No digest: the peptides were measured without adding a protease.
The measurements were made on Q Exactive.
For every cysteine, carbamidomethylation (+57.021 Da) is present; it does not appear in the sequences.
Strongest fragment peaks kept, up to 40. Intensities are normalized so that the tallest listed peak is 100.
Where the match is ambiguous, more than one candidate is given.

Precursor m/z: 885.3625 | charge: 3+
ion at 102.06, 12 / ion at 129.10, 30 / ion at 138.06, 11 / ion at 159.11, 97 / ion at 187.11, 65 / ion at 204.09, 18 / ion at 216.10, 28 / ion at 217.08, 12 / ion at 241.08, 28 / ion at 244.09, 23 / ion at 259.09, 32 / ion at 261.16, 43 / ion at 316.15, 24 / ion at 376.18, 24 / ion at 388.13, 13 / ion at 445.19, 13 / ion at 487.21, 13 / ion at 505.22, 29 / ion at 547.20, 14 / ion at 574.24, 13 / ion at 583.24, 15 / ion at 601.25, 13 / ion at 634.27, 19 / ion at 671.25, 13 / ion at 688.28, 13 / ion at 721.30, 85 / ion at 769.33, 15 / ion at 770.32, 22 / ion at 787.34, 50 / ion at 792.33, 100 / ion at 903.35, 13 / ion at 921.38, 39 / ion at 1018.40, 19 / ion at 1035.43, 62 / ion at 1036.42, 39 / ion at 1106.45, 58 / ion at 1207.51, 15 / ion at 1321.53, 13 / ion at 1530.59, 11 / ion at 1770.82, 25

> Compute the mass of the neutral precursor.
Applying (m/z − 1.00728) × 3 yields 2653.066 Da.

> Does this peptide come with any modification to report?
Negative.

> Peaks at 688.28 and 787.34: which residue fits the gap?
They sit 99.06 apart, and that matches valine (V) (residue mass 99.07).

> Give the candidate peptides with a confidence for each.
SVEEENVNTDDTNTANEASEEDNK (99%)

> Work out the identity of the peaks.
ion	m/z
y7+	792.33
a2+	159.11
y6+	721.30
b2+	187.11
y9+	1035.43
y10+	1106.45
b7+	787.34
y2+	261.16
y8+	921.38
int EE	259.09
y1-H2O+	129.10
y4+	505.22
int NT	216.10
int EE-H2O	241.08
y3+	376.18
b3+	316.15
int EN	244.09
b7-NH3+	770.32
y5+	634.27
y9-NH3+	1018.40
b7-H2O+	769.33
y11+	1207.51
int EEE	388.13
y4-H2O+	487.21
b4+	445.19
b6-NH3+	671.25
b5+	574.24
b6+	688.28
int TD	217.08
imm(E)	102.06

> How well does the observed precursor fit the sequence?
Computed m/z 885.3655, giving -3.4 ppm error.